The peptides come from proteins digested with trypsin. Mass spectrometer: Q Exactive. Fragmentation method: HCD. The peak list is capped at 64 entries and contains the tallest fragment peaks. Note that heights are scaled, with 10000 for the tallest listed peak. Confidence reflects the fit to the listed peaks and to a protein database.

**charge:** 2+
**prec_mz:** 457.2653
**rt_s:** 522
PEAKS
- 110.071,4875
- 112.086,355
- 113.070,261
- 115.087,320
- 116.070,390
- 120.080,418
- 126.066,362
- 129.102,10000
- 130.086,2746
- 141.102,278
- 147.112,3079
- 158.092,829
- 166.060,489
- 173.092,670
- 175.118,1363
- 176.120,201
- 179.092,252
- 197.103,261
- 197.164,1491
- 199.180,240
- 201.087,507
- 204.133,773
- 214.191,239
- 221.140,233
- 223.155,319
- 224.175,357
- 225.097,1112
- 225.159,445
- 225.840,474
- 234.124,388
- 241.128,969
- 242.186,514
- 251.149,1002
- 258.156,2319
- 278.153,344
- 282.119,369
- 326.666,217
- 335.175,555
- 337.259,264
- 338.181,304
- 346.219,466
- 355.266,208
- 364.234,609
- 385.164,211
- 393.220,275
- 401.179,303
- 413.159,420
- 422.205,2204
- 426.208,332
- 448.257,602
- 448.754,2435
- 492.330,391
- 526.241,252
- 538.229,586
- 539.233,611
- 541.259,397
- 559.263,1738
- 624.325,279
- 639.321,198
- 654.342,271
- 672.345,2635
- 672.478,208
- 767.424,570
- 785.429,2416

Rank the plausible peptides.
KLLHSGMK
Assignment confidence: 99%
Lower-ranked matches: nothing close

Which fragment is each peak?
129.102: y1-H2O; 110.071: imm H; 147.112: y1; 130.086: y1-NH3; 672.345: y6; 448.754: p-NH3 2+; 785.429: y7; 422.205: y4; 559.263: y5; 225.097: int. HS; 251.149: int. LH; 364.234: int. LLH; 448.257: p-H2O 2+; 767.424: b7; 335.175: y3; 242.186: b2; 225.159: b2-NH3; 413.159: int. HSGM; 541.259: y5-H2O; 492.330: b4; 282.119: int. HSG; 224.175: b2-H2O; 278.153: y2; 223.155: int. LH-CO; 338.181: int. LHS; 393.220: y7 2+; 654.342: y6-H2O; 337.259: b3-H2O; 197.103: int. HS-CO; 214.191: a2; 355.266: b3

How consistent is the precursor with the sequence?
The m/z should be 457.2680 in theory, so the error is -6.0 ppm.

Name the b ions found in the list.
b2, b3, b4 and b7.

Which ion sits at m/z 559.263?
m/z 559.263 is labelled y5, which refers to the last 5 residues (HSGMK), charge 1+.

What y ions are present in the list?
y1, y2, y3, y4, y5, y6 and y7.